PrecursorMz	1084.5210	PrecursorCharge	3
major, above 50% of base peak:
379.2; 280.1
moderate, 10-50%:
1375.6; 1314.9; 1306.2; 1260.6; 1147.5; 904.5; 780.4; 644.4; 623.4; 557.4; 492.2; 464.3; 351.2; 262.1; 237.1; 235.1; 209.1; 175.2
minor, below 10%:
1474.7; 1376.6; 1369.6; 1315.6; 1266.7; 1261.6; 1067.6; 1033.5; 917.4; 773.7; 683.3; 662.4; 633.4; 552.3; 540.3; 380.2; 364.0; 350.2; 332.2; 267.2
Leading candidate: AAHVLMPHESTVEHTHVDINEMESPLATR (confidence 99%)
Theoretical neutral mass: 3250.5499 Da | Mass error: -2.7 ppm | Cleavages seen: 14 of 28 | Taxon: Homo sapiens
Identified fragments: y1 = 175.2 | b3-H2O = 262.1 | b3 = 280.1 | a4 = 351.2 | b4 = 379.2 | b4 M+1 = 380.2 | a5 = 464.3 | b5 = 492.2 | y5-NH3 = 540.3 | y5 = 557.4 | b6 = 623.4 | y6 = 644.4 | y8 = 904.5 | y9 = 1033.5 | y10 = 1147.5 | y11 = 1260.6 | y11 M+1 = 1261.6 | y22²⁺ = 1266.7 | y23-H2O²⁺ = 1306.2 | y23²⁺ = 1314.9 | y12 = 1375.6 | y12 M+1 = 1376.6 | y13 = 1474.7

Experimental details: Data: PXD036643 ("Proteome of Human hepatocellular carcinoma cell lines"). Taxon: Homo sapiens. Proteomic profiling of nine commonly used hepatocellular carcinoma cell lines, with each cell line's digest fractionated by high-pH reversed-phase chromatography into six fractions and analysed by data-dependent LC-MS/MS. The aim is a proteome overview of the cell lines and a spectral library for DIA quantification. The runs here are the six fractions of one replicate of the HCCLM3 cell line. Experimental condition: run type: fraction series; strain: HCCLM3; material: cultured cells; health: hepatocellular carcinoma; medium: DMEM with 10% fetal bovine serum; extract: whole-cell lysate tryptic peptides, high-pH reversed-phase fractionated; fraction: 4. Protein cleavage by trypsin. Instrument = Q Exactive HF; fragmentation = HCD. Expect fragment mass errors of up to 0.5 m/z.